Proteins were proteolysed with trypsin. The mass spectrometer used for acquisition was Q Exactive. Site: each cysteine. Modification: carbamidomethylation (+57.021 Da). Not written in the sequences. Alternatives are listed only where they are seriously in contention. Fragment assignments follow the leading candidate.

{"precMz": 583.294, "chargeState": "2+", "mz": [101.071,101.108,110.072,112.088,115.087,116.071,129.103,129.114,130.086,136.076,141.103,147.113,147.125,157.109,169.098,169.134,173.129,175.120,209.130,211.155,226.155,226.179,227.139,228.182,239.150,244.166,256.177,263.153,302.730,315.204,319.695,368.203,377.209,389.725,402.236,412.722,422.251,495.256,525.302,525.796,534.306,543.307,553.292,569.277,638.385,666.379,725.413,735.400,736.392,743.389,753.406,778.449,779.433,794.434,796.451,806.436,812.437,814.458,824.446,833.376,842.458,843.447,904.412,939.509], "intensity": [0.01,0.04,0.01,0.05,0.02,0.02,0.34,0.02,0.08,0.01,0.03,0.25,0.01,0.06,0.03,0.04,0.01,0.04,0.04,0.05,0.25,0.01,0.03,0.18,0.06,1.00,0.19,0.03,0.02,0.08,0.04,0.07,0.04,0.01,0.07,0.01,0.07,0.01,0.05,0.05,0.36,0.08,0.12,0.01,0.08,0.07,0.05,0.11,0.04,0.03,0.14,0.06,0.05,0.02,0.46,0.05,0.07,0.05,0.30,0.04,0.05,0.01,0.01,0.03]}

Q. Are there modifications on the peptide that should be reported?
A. Yes, it carries phosphorylation on S4.

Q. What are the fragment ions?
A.
y1 +K 147.11
y2 +P 244.17
y3 +A 315.20
y4 +S 402.24
b2 +RV 256.18
y1-H2O 129.10
y1-NH3 130.09
y2-H2O 226.16
y2-NH3 227.14
y8-H3PO4 812.44
b2-NH3 239.15
b4-H3PO4 422.25
b5-H3PO4 553.29
b6-H3PO4 666.38
b7-H3PO4 753.41
b7-H2O 833.38
b7-H3PO4²⁺ 377.21
b8-H3PO4 824.45
b8-H2O 904.41
b8-H3PO4²⁺ 412.72
a1 129.11
a2 228.18
p-H3PO4²⁺ 534.31
internal AP-CO 141.10
internal AP 169.10
Imm-K 101.11
Imm-R-NH3 112.09

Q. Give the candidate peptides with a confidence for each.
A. RVPS(ph)MISAPK (confident)

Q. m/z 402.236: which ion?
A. The annotation at m/z 402.236 is y4, which stands for the last 4 residues (SAPK), charge 1+.

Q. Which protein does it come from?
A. TORC1 subunit TCO89 (NCU04795, Q7S6P0), residues 345 to 354.

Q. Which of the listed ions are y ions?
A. y1, y2, y3 and y4.

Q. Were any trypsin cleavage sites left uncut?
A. Total missed: 1 (after R1).